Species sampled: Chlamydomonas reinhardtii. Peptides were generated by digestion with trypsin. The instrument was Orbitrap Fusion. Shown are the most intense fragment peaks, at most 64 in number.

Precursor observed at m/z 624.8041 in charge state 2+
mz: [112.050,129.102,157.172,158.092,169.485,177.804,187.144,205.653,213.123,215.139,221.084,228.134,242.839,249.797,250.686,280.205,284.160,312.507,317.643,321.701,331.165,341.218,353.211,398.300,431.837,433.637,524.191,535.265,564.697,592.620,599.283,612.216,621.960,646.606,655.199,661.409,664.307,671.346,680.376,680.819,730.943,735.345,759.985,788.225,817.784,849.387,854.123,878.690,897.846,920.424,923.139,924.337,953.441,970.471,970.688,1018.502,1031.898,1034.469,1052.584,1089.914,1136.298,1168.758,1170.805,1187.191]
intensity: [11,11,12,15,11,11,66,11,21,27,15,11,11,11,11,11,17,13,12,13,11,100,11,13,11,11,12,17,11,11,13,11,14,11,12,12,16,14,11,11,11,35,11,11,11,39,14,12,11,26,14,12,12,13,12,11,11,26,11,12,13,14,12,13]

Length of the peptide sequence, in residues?
Length: 11 residues.

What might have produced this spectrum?
TLNANAEVM(ox)NR, near certain

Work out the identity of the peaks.
187.144 = a2; 849.387 = y7; 735.345 = y6; 215.139 = b2; 1034.469 = y9; 920.424 = y8; 535.265 = y4; 664.307 = y5; 158.092 = y1-NH3; 671.346 = y6-CH4SO; 970.471 = y9-CH4SO